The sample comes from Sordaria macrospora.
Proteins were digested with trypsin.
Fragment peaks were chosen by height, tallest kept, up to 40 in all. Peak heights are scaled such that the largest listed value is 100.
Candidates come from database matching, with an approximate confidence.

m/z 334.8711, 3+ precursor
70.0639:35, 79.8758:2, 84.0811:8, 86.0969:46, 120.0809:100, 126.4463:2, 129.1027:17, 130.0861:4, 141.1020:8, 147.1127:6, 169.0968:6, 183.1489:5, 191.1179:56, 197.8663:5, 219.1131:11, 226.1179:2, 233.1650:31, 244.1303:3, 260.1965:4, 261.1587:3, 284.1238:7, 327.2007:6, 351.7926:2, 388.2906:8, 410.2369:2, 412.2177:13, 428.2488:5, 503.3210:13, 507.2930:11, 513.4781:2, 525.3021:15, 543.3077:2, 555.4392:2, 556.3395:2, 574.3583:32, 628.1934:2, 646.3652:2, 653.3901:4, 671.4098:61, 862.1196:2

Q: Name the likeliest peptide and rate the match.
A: AFLPADKLK
ID confidence: very high
Runners-up: nothing close

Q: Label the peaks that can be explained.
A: 120.0809 [imm(F)], 671.4098 [y6], 191.1179 [a2], 86.0969 [imm(L/I)], 70.0639 [imm(P)], 574.3583 [y5], 233.1650 [int(FL-CO)], 129.1027 [y1-H2O], 525.3021 [int(PADKL)], 503.3210 [y4], 412.2177 [int(PADK)], 219.1131 [b2], 388.2906 [y3], 141.1020 [int(PA-CO)], 84.0811 [imm(K-NH3)], 284.1238 [int(PAD)], 327.2007 [y6-H2O²⁺], 169.0968 [int(PA)], 147.1127 [y1], 428.2488 [int(ADKL)], 653.3901 [y6-H2O], 130.0861 [y1-NH3], 260.1965 [y2], 244.1303 [int(DK)], 261.1587 [int(FL)], 556.3395 [y5-H2O]

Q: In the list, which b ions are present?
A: b2.